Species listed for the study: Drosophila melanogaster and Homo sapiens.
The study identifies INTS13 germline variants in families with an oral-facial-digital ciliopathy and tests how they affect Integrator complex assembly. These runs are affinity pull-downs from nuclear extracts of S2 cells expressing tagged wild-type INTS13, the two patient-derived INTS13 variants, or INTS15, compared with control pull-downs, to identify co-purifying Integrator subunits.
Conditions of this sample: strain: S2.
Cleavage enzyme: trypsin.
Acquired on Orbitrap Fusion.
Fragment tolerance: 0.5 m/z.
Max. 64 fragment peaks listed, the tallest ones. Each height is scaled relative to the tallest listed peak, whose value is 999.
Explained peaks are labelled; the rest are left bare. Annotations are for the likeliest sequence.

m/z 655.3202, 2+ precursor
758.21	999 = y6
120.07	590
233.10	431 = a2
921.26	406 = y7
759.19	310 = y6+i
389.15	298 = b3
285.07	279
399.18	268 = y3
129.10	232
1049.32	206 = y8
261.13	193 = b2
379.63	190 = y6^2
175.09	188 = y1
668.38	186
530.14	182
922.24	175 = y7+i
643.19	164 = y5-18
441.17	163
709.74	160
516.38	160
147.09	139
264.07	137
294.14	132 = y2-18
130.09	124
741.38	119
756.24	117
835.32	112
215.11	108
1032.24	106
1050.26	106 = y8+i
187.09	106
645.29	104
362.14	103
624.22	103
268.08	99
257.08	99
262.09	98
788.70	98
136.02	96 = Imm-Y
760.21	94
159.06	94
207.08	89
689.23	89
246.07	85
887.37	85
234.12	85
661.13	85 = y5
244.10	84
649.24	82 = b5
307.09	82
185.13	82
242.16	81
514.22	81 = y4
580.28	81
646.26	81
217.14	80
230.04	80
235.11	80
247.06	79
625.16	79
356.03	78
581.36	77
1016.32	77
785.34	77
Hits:
- FLQYPFDSHR (prob. 99%)
Modified residues: none | Formula: C62H84N16O16 | Calculated mass: 1308.6251 Da | Precursor error: +0.6 ppm | Intensity explained: 44% | Bonds covered: 7 of 9 | Taxon: Drosophila melanogaster | Neutral mass: 1308.626 Da | Stretches of unproven order: F1-L2, S8-H9